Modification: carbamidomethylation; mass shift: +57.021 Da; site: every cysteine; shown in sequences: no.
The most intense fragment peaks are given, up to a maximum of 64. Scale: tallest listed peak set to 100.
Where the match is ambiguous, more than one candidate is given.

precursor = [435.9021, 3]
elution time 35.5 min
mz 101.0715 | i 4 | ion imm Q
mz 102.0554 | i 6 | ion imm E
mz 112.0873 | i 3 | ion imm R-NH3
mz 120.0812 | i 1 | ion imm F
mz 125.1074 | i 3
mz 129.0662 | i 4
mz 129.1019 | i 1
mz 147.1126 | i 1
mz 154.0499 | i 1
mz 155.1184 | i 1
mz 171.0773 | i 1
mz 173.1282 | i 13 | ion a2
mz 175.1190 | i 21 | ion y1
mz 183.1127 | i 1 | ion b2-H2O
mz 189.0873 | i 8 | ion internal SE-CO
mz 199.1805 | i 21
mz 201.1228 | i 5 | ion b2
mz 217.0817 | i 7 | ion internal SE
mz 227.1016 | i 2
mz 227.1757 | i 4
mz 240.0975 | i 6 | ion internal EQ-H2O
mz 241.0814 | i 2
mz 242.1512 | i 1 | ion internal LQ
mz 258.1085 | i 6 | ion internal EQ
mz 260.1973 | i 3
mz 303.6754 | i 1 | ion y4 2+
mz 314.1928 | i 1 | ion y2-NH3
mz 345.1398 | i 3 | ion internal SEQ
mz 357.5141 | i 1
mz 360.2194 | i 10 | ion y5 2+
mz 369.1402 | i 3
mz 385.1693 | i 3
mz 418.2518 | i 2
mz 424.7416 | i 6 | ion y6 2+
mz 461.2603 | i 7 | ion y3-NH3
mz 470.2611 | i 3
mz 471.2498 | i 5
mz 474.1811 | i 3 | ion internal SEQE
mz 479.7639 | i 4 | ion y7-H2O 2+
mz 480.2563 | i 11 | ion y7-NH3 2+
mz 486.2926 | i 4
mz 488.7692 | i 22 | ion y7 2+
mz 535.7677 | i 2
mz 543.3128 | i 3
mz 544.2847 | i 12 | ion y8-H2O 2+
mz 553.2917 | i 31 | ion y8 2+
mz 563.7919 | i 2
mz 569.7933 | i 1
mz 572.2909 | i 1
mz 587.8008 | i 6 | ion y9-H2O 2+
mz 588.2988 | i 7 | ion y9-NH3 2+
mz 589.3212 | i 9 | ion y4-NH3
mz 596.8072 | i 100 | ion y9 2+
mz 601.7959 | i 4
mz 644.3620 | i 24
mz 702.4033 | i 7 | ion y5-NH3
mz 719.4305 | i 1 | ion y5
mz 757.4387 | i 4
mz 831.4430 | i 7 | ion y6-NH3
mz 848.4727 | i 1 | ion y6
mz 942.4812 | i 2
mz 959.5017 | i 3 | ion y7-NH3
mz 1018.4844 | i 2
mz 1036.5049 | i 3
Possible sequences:
- LSEQELQFRR, 99%
PTMs: none; Chemical formula: C56H92N18O18; Calculated mass: 1304.6837 Da; Precursor error: +0.6 ppm; Bonds covered: 7 of 9; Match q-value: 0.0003; Neutral mass: 1304.684 Da

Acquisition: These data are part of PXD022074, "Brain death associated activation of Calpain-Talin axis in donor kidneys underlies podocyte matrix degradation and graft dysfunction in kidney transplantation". The sample analysed here came from Homo sapiens. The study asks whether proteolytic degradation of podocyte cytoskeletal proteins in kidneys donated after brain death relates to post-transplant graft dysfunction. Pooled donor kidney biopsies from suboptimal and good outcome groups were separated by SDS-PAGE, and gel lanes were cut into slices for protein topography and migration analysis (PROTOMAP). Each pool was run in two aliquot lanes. Experimental condition: run type: fraction series; material: kidney cortex biopsy, pooled; fraction: gel slice 09. Proteins were cut into peptides with trypsin. The peptides were measured on Q Exactive HF.